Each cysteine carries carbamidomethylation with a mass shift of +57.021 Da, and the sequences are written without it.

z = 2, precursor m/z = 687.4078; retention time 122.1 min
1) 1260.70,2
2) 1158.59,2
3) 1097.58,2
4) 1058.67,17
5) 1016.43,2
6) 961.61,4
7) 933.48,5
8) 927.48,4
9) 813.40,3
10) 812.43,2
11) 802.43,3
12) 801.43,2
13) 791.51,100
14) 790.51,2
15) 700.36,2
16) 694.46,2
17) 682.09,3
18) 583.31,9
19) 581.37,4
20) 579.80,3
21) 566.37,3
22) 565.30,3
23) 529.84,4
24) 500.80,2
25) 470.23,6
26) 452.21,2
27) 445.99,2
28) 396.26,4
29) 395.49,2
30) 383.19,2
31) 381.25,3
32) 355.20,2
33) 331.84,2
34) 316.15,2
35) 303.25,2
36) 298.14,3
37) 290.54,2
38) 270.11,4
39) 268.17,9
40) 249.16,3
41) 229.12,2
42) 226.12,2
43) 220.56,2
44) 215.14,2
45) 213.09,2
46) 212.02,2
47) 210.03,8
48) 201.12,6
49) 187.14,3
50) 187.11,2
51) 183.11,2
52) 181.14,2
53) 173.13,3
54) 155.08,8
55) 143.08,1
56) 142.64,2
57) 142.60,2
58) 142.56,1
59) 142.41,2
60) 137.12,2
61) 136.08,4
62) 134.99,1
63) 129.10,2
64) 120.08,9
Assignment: LSDPGIPITVLSR(+6) [99%]
Modified residues: a heavy SILAC label on R13 | Elemental formula: C55[13C]6H106N16O19 | Theoretical neutral mass: 1372.8021 Da | Mass error: -0.8 ppm | Share of listed intensity explained: 67% | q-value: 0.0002 | Taxon: Homo sapiens | Neutral mass: 1372.801 Da
Peak annotations:
1) 1260.70,2 = none
2) 1158.59,2 = none
3) 1097.58,2 = none
4) 1058.67,17 = y10
5) 1016.43,2 = none
6) 961.61,4 = y9
7) 933.48,5 = none
8) 927.48,4 = none
9) 813.40,3 = none
10) 812.43,2 = none
11) 802.43,3 = none
12) 801.43,2 = none
13) 791.51,100 = y7
14) 790.51,2 = none
15) 700.36,2 = none
16) 694.46,2 = y6
17) 682.09,3 = none
18) 583.31,9 = b6
19) 581.37,4 = y5
20) 579.80,3 = none
21) 566.37,3 = none
22) 565.30,3 = b6-18
23) 529.84,4 = y10(2+)
24) 500.80,2 = none
25) 470.23,6 = b5
26) 452.21,2 = b5-18
27) 445.99,2 = none
28) 396.26,4 = y7(2+)
29) 395.49,2 = none
30) 383.19,2 = int DPGI
31) 381.25,3 = y3
32) 355.20,2 = none
33) 331.84,2 = none
34) 316.15,2 = b3
35) 303.25,2 = none
36) 298.14,3 = b3-18
37) 290.54,2 = none
38) 270.11,4 = int DPG
39) 268.17,9 = int PGI
40) 249.16,3 = none
41) 229.12,2 = none
42) 226.12,2 = none
43) 220.56,2 = none
44) 215.14,2 = int IT
45) 213.09,2 = int DP
46) 212.02,2 = none
47) 210.03,8 = none
48) 201.12,6 = b2
49) 187.14,3 = int IT-28
50) 187.11,2 = none
51) 183.11,2 = b2-18
52) 181.14,2 = y1
53) 173.13,3 = a2
54) 155.08,8 = int PG
55) 143.08,1 = none
56) 142.64,2 = none
57) 142.60,2 = none
58) 142.56,1 = none
59) 142.41,2 = none
60) 137.12,2 = none
61) 136.08,4 = none
62) 134.99,1 = none
63) 129.10,2 = none
64) 120.08,9 = none

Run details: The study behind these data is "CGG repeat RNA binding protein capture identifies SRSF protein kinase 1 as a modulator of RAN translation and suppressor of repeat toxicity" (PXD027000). Sample species: Homo sapiens. Recorded for this sample: strain: HEK293T; material: cells; extract: FLAG pull-down of PP7-tagged RNA. Digestion was done with trypsin. Acquisition details: instrument Orbitrap Fusion, fragmentation HCD.